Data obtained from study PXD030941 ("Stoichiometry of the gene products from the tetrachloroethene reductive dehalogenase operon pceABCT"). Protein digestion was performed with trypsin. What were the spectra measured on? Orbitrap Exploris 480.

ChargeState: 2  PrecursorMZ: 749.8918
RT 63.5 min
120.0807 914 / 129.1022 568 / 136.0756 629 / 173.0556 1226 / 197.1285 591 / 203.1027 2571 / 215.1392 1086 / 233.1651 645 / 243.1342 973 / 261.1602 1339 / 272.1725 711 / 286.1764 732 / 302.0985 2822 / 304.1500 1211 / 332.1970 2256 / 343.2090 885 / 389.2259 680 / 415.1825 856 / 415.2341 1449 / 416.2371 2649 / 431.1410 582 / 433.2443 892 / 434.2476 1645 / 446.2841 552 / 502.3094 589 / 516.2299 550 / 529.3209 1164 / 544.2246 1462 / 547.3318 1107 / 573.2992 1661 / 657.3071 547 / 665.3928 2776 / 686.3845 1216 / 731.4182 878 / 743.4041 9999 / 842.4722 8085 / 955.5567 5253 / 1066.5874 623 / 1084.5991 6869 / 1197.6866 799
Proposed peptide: GDEIEIVGLTEAPR - 0.99
Theoretical neutral mass: 1497.7675 Da
Mass error: +1.0 ppm
Explained intensity: 64%
Cleavages seen: 10 of 13
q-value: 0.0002
Measured neutral mass: 1497.769 Da
Stretches of unproven order: G1-D2, T10-E11, P13-R14
Identified fragments:
m/z 173.0556: b2
m/z 197.1285: internal LT-H2O
m/z 215.1392: internal LT
m/z 243.1342: internal EI
m/z 272.1725: y2
m/z 302.0985: b3
m/z 343.2090: y3
m/z 415.1825: b4
m/z 516.2299: a5
m/z 544.2246: b5
m/z 573.2992: y5
m/z 657.3071: b6
m/z 686.3845: y6
m/z 743.4041: y7
m/z 842.4722: y8
m/z 955.5567: y9
m/z 1066.5874: y10-H2O
m/z 1084.5991: y10
m/z 1197.6866: y11